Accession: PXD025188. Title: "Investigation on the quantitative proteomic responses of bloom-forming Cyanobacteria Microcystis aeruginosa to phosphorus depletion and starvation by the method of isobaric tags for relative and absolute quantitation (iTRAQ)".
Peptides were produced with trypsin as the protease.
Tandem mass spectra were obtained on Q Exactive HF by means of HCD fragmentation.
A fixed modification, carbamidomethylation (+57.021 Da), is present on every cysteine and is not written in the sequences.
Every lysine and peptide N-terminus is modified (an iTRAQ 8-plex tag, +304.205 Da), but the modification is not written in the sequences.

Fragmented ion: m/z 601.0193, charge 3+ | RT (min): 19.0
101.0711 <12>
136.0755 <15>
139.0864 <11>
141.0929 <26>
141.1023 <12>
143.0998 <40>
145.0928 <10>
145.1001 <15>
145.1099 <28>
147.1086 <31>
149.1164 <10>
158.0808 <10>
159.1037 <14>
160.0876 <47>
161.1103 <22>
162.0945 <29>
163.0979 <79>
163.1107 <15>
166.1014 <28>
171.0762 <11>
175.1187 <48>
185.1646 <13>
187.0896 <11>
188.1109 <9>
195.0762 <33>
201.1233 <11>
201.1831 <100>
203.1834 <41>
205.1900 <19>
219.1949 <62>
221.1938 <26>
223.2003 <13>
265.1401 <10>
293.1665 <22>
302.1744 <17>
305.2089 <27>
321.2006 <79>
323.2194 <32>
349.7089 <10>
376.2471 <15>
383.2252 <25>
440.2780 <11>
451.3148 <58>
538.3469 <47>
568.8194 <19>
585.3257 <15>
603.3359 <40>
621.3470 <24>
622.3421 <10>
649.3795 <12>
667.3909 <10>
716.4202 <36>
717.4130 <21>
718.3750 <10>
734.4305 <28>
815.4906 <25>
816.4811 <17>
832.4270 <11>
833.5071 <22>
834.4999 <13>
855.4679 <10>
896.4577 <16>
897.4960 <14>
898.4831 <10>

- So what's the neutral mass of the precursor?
  1800.036 Da = 3 × (m/z − 1.00728).

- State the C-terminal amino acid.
  Lysine, symbol K.

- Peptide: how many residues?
  Length: 11 residues.

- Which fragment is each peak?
  immonium Q 101.0711 | cleaved tag 305.2089 | y1 451.3148 | y2 538.3469 | b3-H2O 603.3359 | b3 621.3470 | y3-H2O 649.3795 | y3 667.3909 | b4-H2O 716.4202 | b4 734.4305 | b5-H2O 815.4906 | y5 855.4679

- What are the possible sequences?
  1. TQSLVISTQ[Deamidated]SK [confident]

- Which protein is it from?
  D-fructose 1,6-bisphosphatase class 2/sedoheptulose 1,7-bisphosphatase (MAE_30020, B0JKN5), residues 315 to 325.

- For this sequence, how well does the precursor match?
  The theoretical value, m/z 601.0224, yields a relative error of -5.2 ppm.